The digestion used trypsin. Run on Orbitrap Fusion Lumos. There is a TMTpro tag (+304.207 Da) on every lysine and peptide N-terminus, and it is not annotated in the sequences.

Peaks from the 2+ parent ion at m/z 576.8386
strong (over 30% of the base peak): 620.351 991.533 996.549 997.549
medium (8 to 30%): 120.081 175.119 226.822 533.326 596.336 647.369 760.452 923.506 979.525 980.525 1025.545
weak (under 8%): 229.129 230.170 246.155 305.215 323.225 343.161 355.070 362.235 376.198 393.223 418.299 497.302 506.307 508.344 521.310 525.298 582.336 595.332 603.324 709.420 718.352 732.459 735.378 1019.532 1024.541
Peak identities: 175.119 = y1, 246.155 = y2, 393.223 = y3, 506.307 = y4, 620.351 = y5, 735.378 = y6, 418.299 = b1, 533.326 = b2, 647.369 = b3, 760.452 = b4, 229.129 = y2-NH3, 376.198 = y3-NH3, 603.324 = y5-NH3, 718.352 = y6-NH3, 732.459 = a4, 343.161 = internal DNL, 120.081 = F immonium, 305.215 = tag ion
What it could be:
#1 LDNLFAR (near certain)
Theoretical neutral mass: 1151.6623 Da
Mass error: +0.3 ppm
Bond coverage: 6 of 6
Residues whose order the peaks leave open: none